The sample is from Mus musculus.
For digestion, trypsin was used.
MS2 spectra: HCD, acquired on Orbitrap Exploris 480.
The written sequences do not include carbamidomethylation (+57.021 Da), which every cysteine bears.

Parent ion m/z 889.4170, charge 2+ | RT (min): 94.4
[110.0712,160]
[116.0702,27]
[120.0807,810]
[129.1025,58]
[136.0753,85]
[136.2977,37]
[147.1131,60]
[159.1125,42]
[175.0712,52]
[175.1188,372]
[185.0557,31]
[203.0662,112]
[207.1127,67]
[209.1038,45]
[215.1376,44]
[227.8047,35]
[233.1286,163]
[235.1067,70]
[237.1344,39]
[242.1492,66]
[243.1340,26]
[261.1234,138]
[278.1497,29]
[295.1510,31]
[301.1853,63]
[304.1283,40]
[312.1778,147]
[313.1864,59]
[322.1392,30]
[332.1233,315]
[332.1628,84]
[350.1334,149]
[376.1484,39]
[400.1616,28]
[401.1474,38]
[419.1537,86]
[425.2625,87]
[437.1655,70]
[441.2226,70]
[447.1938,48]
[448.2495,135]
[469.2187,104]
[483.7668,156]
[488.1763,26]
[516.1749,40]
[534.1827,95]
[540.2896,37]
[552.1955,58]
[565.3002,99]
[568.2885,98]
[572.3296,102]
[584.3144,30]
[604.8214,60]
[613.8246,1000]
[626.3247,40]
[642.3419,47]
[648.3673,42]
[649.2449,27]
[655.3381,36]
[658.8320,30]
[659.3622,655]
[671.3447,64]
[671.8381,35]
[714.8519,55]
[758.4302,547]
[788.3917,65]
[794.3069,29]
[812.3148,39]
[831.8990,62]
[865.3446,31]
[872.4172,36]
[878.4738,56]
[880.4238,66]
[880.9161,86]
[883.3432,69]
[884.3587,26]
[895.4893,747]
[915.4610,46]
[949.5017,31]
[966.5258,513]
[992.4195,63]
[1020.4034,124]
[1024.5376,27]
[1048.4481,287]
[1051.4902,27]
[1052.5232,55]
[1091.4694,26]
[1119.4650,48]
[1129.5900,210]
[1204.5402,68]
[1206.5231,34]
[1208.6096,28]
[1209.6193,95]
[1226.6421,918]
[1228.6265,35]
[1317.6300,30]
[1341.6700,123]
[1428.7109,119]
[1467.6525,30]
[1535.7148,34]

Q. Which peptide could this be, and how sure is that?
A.
1) DSFSDPYAHVSFLHR - 0.99

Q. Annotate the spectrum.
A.
175.12: y1
312.18: y2
425.26: y3
572.33: y4
659.36: y5
758.43: y6
895.49: y7
448.25: y7²⁺
966.53: y8
483.77: y8²⁺
1129.59: y9
565.30: y9²⁺
1226.64: y10
613.82: y10²⁺
1341.67: y11
671.34: y11²⁺
1428.71: y12
714.85: y12²⁺
788.39: y13²⁺
831.90: y14²⁺
203.07: b2
350.13: b3
437.17: b4
552.20: b5
649.24: b6
812.31: b7
883.34: b8
1020.40: b9
1119.47: b10
295.15: y2-NH3
642.34: y5-NH3
878.47: y7-NH3
949.50: y8-NH3
1209.62: y10-NH3
604.82: y10-H2O²⁺
185.06: b2-H2O
332.12: b3-H2O
419.15: b4-H2O
534.18: b5-H2O
794.31: b7-H2O
865.34: b8-H2O
175.07: a2
322.14: a3
880.42: prec-H2O²⁺
207.11: int SF-CO
209.10: int AH
233.13: int PY-CO
235.11: int SF
237.13: int HV
261.12: int PY
332.16: int PYA
376.15: int DPY
469.22: int PYAH
568.29: int PYAHV
110.07: Imm-H
120.08: Imm-F
136.08: Imm-Y

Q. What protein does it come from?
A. Myoferlin (Myof, Q69ZN7), residues 1144 to 1158.

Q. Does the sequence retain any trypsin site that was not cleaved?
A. Zero missed sites.

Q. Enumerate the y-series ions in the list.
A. y1, y2, y3, y4, y5, y6, y7, y8, y9, y10, y11, y12, y13 and y14.